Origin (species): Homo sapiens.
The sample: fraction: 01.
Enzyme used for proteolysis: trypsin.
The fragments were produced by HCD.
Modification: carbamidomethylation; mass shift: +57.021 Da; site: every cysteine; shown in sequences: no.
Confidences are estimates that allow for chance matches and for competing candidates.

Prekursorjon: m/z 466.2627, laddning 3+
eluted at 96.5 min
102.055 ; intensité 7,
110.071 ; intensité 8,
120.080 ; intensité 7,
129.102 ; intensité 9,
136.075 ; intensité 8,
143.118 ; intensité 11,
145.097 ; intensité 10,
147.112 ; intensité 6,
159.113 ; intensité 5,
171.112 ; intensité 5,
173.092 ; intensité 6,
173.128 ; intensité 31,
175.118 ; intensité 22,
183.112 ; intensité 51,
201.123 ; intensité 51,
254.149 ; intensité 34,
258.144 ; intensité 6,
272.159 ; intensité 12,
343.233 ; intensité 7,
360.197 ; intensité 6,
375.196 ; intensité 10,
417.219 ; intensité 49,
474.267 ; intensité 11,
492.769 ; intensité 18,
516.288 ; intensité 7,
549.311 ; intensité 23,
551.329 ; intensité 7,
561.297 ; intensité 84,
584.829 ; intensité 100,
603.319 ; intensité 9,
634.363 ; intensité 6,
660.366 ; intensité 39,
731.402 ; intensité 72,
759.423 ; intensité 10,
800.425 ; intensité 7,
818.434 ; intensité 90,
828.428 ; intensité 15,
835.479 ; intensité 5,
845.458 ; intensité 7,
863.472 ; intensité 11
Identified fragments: y1 +R at 175.12; y4 +GGA at 360.20; y5 +G at 417.22; y6 +V at 516.29; y7 +S at 603.32; y9 +PQ at 828.43; y10 2+ +R at 492.77; y11 2+ +L at 549.31; y12 2+ +A at 584.83; y13 2+ +V at 634.36; b5-H2O at 551.33; b8-H2O at 863.47; a1 at 102.06; a2 at 201.12; a3 at 272.16
Ranking: {"EVALRPQSVGGGAR": "highly likely, 90%"}
Chemical formula: C58H101N21O19; Theoretical neutral mass: 1395.7583 Da; Explained intensity: 39%; Cleavages seen: 10 of 13; Protein: Protein KHNYN (KHNYN, O15037); Location: 284-297; Organism: Homo sapiens; Order taken from the database: P6-Q7, G11-A13